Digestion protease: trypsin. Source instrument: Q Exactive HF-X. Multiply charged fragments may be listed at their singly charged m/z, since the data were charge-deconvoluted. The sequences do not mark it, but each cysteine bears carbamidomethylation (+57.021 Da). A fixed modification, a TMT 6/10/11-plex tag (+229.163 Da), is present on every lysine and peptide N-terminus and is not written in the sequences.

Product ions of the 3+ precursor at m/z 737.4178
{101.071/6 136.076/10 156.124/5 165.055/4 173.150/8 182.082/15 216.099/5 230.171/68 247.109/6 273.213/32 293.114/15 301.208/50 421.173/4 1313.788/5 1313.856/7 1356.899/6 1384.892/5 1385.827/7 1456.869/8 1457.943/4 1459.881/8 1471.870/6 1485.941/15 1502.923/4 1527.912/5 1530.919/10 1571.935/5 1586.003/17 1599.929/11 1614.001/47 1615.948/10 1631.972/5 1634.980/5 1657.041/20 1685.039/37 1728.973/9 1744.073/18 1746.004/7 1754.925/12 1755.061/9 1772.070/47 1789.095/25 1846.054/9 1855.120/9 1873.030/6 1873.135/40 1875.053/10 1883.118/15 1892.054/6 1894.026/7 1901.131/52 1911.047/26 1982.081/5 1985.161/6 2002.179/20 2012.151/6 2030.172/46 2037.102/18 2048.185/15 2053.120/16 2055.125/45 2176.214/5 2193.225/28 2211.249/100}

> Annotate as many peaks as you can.
- y1, 182.082
- b1, 301.208
- b7, 1313.856
- b8, 1384.892
- b9, 1485.941
- b10, 1614.001
- b11, 1685.039
- b12, 1772.070
- y2-H2O, 293.114
- y3-H2O, 421.173
- b13-NH3, 1883.118
- b14-NH3, 2012.151
- a1, 273.213
- a8, 1356.899
- a9, 1457.943
- a10, 1586.003
- a11, 1657.041
- a12, 1744.073
- imm. Q, 101.071
- imm. Y, 136.076
- whole tag, 230.171

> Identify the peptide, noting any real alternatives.
1) APSGGKKATQASQEY [0.99]

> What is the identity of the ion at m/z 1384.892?
The signal at m/z 1384.892 is annotated b8: the first 8 residues (APSGGKKA), charge 1+.

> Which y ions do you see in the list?
y1.